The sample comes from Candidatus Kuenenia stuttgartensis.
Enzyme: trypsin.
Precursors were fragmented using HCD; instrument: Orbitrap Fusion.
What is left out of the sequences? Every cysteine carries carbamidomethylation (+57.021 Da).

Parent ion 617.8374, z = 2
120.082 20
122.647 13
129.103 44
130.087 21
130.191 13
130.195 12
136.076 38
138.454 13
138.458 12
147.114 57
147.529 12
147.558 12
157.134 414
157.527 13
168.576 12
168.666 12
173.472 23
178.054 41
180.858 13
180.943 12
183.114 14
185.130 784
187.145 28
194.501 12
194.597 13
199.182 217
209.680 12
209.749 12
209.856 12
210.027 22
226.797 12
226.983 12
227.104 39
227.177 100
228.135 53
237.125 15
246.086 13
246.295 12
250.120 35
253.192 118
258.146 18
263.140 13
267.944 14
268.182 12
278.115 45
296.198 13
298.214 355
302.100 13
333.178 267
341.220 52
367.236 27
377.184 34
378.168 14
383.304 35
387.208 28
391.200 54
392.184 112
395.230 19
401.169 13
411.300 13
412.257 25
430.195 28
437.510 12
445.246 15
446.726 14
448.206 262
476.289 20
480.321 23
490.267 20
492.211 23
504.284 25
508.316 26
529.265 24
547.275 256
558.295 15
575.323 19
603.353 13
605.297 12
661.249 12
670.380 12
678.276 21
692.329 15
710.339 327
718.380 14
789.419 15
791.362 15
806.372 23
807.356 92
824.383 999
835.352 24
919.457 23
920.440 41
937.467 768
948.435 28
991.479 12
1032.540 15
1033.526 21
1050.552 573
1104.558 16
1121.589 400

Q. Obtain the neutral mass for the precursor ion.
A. 1233.660 Da, obtained as 2 × (m/z − 1.00728).

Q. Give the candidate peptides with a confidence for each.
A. IALLNYVDGEK
Conf.: very high, 99%

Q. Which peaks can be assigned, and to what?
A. 824.383 (y7), 185.130 (b2), 937.467 (y8), 1050.552 (y9), 157.134 (a2), 1121.589 (y10), 298.214 (b3), 710.339 (y6), 333.178 (y3), 448.206 (y4), 547.275 (y5), 199.182 (internal LL-CO), 227.177 (internal LL), 807.356 (y7-NH3), 147.114 (y1), 391.200 (internal LNY), 228.135 (internal LN), 341.220 (internal LLN), 278.115 (internal NY), 129.103 (y1-H2O), 920.440 (y8-NH3), 136.076 (imm(Y)), 250.120 (internal NY-CO), 383.304 (a4), 377.184 (internal NYV), 430.195 (y4-H2O), 508.316 (b5-NH3), 504.284 (internal LLNY), 412.257 (internal ALLN), 529.265 (y5-H2O), 806.372 (y7-H2O), 492.211 (internal NYVD), 919.457 (y8-H2O), 1033.526 (y9-NH3), 130.087 (y1-NH3), 490.267 (internal LNYV), 258.146 (y2-H2O), 1104.558 (y10-NH3), 692.329 (y6-H2O), 1032.540 (y9-H2O), 378.168 (internal YVD), 401.169 (internal VDGE), 411.300 (b4), 263.140 (internal YV), 302.100 (internal DGE)

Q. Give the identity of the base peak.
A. The ion observed at m/z 824.383 is y7. It represents the last 7 residues (NYVDGEK), charge 1+.

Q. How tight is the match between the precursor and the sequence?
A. The mass error is -0.2 ppm, as the calculated m/z is 617.8375.

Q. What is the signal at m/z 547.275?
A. The annotation at m/z 547.275 is y5, which stands for the last 5 residues (VDGEK), charge 1+.